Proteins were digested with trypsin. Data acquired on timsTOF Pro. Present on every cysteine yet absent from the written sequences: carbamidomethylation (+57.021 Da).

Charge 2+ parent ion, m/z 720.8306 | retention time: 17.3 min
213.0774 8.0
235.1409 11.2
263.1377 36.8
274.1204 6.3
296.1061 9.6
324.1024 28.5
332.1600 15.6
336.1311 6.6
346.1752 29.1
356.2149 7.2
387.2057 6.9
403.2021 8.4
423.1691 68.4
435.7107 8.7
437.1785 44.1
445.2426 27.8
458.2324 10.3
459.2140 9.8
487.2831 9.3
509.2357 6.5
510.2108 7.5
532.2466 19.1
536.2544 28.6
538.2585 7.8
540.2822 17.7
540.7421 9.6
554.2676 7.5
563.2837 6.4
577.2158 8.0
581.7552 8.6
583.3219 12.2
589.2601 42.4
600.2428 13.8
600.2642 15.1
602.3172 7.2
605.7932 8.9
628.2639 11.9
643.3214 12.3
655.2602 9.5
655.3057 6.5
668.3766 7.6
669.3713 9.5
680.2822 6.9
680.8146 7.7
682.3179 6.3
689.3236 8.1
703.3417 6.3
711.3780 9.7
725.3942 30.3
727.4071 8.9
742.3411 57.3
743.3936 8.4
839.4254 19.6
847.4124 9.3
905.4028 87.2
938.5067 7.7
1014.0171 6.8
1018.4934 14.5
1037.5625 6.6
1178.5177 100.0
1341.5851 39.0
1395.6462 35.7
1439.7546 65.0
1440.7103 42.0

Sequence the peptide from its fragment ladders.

Charge 2+ and m/z 720.8306 put the neutral mass of the precursor at 1439.647 Da.

y series, C-terminal residue first, counted from water plus a proton (19.018):
y? 540.2822: +521.2644 = a stretch that the mass alone does not identify
y? 655.3057: +115.0235 = D
y? 742.3411: +87.0354 = S
y? 905.4028: +163.0617 = Y
y? 1018.4934: +113.0906 = L/I
y? 1178.5177: +160.0243 = C(+57.02)
y? 1341.5851: +163.0674 = Y
Beyond the last y ion, up to the whole peptide (MH+): 99.07 = V

Beginning at a proton (1.007), read the b ions from the N-terminus:
b2 263.1377: +262.1304 = a gap that may be V + Y (this step gives no order)
b3 423.1691: +160.0314 = C(+57.02)
b4 536.2544: +113.0853 = L/I

Putting the steps together: VYCLYSD<521.2644>. This is not a full sequence. Any L could be I.

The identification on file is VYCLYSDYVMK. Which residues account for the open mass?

Gap 521.2644 -> YVMK (521.267)
The peptide's calculated mass is 1439.647 Da.

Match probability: 99%
Annotation: {"1178.5177": "y_9", "905.4028": "y_7", "423.1691": "b_3", "742.3411": "y_6", "1341.5851": "y_10", "263.1377": "b_2", "536.2544": "b_4", "540.2822": "y_4", "1018.4934": "y_8", "600.2428": "internal-YCLY", "235.1409": "a_2", "655.3057": "y_5"}